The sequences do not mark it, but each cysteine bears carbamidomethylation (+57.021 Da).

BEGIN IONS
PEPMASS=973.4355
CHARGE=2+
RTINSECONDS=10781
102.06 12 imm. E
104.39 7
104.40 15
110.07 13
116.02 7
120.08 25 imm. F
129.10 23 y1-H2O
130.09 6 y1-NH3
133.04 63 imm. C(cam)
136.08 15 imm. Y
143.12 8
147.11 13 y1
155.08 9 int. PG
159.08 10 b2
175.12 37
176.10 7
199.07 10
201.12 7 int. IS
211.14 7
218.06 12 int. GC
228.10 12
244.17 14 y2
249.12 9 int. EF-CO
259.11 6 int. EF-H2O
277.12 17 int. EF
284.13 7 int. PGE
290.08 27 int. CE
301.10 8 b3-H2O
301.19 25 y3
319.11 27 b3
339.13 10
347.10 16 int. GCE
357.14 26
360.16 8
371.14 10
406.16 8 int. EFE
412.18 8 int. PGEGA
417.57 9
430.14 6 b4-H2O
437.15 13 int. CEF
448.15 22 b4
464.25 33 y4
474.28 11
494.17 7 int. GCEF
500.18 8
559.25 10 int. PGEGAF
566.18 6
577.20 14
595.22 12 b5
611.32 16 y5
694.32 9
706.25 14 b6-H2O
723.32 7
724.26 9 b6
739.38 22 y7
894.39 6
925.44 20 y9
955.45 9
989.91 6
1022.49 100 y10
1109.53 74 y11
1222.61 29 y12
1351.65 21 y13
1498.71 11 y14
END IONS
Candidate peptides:
* TGCEFEISPGEGAFYGPK: 0.99
Calculated monoisotopic mass: 1944.8564 Da
Share of listed intensity explained: 75%
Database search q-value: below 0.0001

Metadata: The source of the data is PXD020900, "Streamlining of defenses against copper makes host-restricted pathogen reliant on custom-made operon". Organism of origin: Bordetella bronchiseptica. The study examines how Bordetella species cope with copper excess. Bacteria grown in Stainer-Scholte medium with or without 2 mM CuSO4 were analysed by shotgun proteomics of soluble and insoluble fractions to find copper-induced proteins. Recorded for this sample: material: cells; medium: Stainer-Scholte medium. The proteins underwent trypsin digestion. Analysis was carried out on Q Exactive.